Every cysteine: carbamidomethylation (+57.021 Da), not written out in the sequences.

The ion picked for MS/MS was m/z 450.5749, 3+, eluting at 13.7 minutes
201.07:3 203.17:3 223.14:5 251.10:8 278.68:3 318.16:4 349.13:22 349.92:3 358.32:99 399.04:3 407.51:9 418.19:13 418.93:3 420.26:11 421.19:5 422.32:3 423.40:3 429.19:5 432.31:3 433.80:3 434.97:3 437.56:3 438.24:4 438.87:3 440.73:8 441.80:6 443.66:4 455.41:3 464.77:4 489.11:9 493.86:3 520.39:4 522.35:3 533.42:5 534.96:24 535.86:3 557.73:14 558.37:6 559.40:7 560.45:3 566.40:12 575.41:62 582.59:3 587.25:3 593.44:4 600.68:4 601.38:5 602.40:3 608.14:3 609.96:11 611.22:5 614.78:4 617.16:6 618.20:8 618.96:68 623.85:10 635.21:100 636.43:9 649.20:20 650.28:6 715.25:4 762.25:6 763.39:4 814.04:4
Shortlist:
  LSYRDPEDKVK, 99%
Modified residues: none
Error: +3.1 ppm
Intensity explained: 55%
From protein: Threonine--tRNA ligase (thrS, A0A2T5IQX5)
Location: 422-432
Matched peaks:
201.07 3 b2
203.17 3 ?
223.14 5 ?
251.10 8 ?
278.68 3 ?
318.16 4 ?
349.13 22 y6-H2O 2+
349.92 3 ?
358.32 99 y6 2+
399.04 3 ?
407.51 9 ?
418.19 13 ?
418.93 3 ?
420.26 11 ?
421.19 5 ?
422.32 3 ?
423.40 3 ?
429.19 5 ?
432.31 3 ?
433.80 3 ?
434.97 3 ?
437.56 3 ?
438.24 4 ?
438.87 3 ?
440.73 8 ?
441.80 6 ?
443.66 4 ?
455.41 3 ?
464.77 4 ?
489.11 9 y4
493.86 3 ?
520.39 4 ?
522.35 3 ?
533.42 5 ?
534.96 24 ?
535.86 3 ?
557.73 14 ?
558.37 6 ?
559.40 7 ?
560.45 3 ?
566.40 12 y9-H2O 2+
575.41 62 y9 2+
582.59 3 ?
587.25 3 ?
593.44 4 ?
600.68 4 ?
601.38 5 ?
602.40 3 ?
608.14 3 ?
609.96 11 ?
611.22 5 ?
614.78 4 ?
617.16 6 ?
618.20 8 y5
618.96 68 y10 2+
623.85 10 ?
635.21 100 b5
636.43 9 ?
649.20 20 ?
650.28 6 ?
715.25 4 ?
762.25 6 ?
763.39 4 ?
814.04 4 ?

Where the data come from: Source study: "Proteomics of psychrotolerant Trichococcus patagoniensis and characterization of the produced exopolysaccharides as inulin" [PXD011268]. Taxon: Trichococcus patagoniensis. Sample conditions: strain: DSM 18806T; material: cells; treatment: growth at 0 °C; extract: French press lysate, in-gel tryptic digest; fraction: gel slice b. Proteins were proteolysed with trypsin. The measurements used LTQ Orbitrap as the mass spectrometer and CID for fragmentation. Fragment m/z values are accurate only to about 0.5.